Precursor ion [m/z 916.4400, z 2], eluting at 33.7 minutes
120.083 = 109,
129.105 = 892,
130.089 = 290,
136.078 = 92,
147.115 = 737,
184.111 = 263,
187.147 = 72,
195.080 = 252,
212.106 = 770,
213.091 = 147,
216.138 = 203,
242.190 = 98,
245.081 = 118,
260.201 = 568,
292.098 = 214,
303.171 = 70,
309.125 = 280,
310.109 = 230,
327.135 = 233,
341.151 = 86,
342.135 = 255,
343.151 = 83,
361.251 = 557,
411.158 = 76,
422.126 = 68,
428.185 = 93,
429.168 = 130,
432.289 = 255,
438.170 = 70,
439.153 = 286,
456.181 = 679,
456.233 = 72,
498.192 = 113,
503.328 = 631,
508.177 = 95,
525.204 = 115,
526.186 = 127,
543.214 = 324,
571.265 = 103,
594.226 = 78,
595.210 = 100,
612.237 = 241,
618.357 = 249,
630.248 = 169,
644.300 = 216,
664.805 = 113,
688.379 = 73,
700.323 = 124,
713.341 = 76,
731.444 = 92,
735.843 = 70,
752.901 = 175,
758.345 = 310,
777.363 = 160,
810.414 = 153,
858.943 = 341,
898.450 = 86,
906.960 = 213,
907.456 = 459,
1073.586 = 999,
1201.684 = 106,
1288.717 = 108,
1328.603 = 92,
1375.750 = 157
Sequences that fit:
- NPDESSKPNMIDAATLK via the M+1 peak, 90%
Mods: none; Monoisotopic mass: 1829.8829 Da; Protein match: Fibrinogen gamma chain (FGG, P02679); Residues: 95-111; Observed mass: 1830.865 Da (M+1 peak); Order not shown by the fragments: P8-M10
Ion assignments: 129.105 y1-H2O; 130.089 y1-NH3; 147.115 y1; 184.111 a2; 195.080 b2-NH3; 212.106 b2; 213.091 internal-PD; 216.138 internal-SK; 242.190 y2-H2O; 245.081 internal-DE; 260.201 y2; 303.171 internal-SSK; 309.125 b3-H2O; 310.109 b3-NH3; 327.135 b3; 342.135 internal-PDE; 343.151 internal-PNM; 361.251 y3; 428.185 a4; 429.168 internal-PDES; 432.289 y4; 438.170 b4-H2O; 439.153 b4-NH3; 456.181 b4; 456.233 internal-PNMI; 503.328 y5; 525.204 b5-H2O; 526.186 b5-NH3; 543.214 b5; 571.265 internal-PNMID; 612.237 b6-H2O; 618.357 y6; 630.248 b6; 644.300 internal-PDESSK; 664.805 b12++; 688.379 y13++; 700.323 b13++; 731.444 y7; 735.843 b14++; 752.901 y14++; 758.345 b7; 777.363 b15-H2O++; 810.414 y15++; 858.943 y16++; 906.960 prec-H2O++; 907.456 prec-NH3++; 1073.586 y10; 1201.684 y11; 1288.717 y12; 1328.603 b12; 1375.750 y13

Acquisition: The biological source of the sample is Homo sapiens. Conditions of this sample: material: blood plasma; clinical group: obesity; extract: undepleted plasma digest. Peptides were fragmented with HCD.